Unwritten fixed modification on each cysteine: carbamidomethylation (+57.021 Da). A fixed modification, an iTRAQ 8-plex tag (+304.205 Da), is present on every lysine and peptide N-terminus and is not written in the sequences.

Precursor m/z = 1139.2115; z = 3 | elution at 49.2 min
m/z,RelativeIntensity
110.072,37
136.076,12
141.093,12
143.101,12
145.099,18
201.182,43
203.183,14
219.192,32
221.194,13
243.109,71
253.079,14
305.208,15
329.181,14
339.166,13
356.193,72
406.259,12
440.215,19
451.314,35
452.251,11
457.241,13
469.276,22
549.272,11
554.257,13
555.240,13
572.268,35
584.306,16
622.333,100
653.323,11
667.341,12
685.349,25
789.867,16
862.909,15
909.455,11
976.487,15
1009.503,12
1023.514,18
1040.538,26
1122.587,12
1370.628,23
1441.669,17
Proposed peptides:
1. TTDPQEFMDAVNALHAGGGCCGIEEK - 90%
Modifications: only the fixed ones
Monoisotopic mass: 3414.6104 Da
Bond coverage: 7 of 25
Protein: Fibronectin type-III domain-containing protein (C7M84_005575, A0A3R7SUM1)
Position in protein: 413-438
Taxon: Penaeus vannamei
Residues whose order the peaks leave open: T2-D3, P4-E6, F7-L14, G17-E25
Assigned peaks: 622.333 b3; 356.193 int AVNA; 243.109 int AGGG; 110.072 Imm-H; 451.314 y1; 1370.628 y10; 1441.669 y11; 789.867 y12++; 976.487 b6; 406.259 b1

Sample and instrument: The biological material was derived from Penaeus vannamei. Sample details: material: hepatopancreas; treatment: white spot syndrome virus infection; time: 12 h post infection. The peptides result from digestion with trypsin. Note that the instrument was Q Exactive HF.